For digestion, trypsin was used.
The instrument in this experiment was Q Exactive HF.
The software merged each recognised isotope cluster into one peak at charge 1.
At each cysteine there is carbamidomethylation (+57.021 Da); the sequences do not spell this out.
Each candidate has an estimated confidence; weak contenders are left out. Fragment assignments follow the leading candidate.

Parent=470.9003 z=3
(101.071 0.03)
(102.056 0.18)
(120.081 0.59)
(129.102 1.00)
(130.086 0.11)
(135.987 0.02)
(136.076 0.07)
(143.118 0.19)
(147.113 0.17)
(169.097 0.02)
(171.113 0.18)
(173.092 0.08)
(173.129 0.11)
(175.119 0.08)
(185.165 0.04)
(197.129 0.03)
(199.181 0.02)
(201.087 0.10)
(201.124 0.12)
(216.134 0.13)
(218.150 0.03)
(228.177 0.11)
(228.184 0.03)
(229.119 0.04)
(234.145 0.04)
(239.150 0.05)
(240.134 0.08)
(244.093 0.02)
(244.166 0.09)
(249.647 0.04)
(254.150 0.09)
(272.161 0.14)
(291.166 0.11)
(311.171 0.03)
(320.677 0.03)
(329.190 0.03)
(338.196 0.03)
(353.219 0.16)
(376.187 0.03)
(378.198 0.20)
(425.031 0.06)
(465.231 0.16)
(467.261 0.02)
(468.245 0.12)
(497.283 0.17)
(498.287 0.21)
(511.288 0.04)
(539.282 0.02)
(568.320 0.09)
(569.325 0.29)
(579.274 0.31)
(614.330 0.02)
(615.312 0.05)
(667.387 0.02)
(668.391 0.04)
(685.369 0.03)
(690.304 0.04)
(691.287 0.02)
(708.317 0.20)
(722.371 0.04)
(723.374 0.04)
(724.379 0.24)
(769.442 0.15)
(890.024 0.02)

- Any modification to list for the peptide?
  No modifications to list.

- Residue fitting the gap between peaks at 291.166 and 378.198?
  A gap of 87.032 fits serine (S), residue mass 87.032.

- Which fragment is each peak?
  y1 +K 147.113
y2 +S 234.145
y3 +G 291.166
y4 +S 378.198
y5 +S 465.231
y6 +N 579.274
y7 +E 708.317
y1-18 129.102
y1-17 130.086
y2-18 216.134
y7-18 690.304
y7-17 691.287
b2-18 239.150
b2-17 240.134
b2-18^2 120.081
b3-17 353.219
b4-18 467.261
b4-17 468.245
b5-18 614.330
b5-17 615.312
b6-18 685.369
a1 101.071
LDF internal 376.187
Imm-E 102.056

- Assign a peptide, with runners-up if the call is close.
  QKLDFAENSSGSK (99%)

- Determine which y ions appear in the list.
  y1, y2, y3, y4, y5, y6 and y7.

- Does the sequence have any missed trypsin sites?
  Number missed: 1, directly after K2.

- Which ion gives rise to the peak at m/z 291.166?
  That peak, m/z 291.166, is y3: the last 3 residues (GSK), charge 1+.

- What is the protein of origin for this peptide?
  Proliferation marker protein Ki-67 (Mki67, E9PVX6), residues 2246 to 2258.